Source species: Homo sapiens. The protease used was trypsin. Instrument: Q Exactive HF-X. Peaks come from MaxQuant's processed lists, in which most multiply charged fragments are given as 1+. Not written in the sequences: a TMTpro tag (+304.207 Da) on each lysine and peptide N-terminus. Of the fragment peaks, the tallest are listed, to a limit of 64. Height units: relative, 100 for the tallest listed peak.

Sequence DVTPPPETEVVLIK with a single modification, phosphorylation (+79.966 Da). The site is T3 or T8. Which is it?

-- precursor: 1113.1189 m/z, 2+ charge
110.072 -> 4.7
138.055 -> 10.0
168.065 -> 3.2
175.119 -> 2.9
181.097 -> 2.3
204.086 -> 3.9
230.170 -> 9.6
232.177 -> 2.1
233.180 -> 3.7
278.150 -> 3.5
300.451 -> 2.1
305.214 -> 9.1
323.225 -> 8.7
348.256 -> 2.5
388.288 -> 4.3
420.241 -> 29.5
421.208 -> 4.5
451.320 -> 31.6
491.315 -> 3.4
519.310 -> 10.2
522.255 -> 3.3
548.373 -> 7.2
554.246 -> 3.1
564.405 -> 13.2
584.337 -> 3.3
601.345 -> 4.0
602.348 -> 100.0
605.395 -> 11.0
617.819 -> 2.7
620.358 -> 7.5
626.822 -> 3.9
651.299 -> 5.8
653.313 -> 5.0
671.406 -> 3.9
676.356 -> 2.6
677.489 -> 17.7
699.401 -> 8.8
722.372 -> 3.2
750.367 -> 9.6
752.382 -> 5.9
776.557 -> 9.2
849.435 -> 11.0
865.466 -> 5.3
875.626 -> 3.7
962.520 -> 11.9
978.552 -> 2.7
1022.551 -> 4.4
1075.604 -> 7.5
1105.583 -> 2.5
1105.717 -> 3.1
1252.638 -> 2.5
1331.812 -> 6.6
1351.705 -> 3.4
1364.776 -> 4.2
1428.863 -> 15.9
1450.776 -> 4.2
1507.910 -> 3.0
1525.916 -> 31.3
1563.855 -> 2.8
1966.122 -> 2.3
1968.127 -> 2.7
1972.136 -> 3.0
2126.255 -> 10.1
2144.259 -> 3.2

The site turns out to be T3: DVT(+79.97)PPPETEVVLIK. Compatible with y9 at 1331.812, y10 at 1428.863 and y11 at 1525.916: T3. Not compatible: T8.

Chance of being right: 99%
Assigned peaks: 305.21 (cleaved tag); 420.24 (b1); 421.21 (internal-PPPE); 451.32 (y1); 491.32 (a2); 519.31 (b2); 522.26 (internal-PPPET); 554.25 (internal-PPETE); 564.41 (y2); 602.35 (b3-H3PO4); 651.30 (internal-PPPETE); 653.31 (internal-PPETEV); 677.49 (y3); 699.40 (b4-H3PO4); 776.56 (y4); 875.63 (y5); 1022.55 (b7-H3PO4); 1105.72 (y7); 1252.64 (b9-H3PO4); 1331.81 (y9); 1351.71 (b10-H3PO4); 1428.86 (y10); 1450.78 (b11-H3PO4); 1507.91 (y11-H2O); 1525.92 (y11); 1563.86 (b12-H3PO4)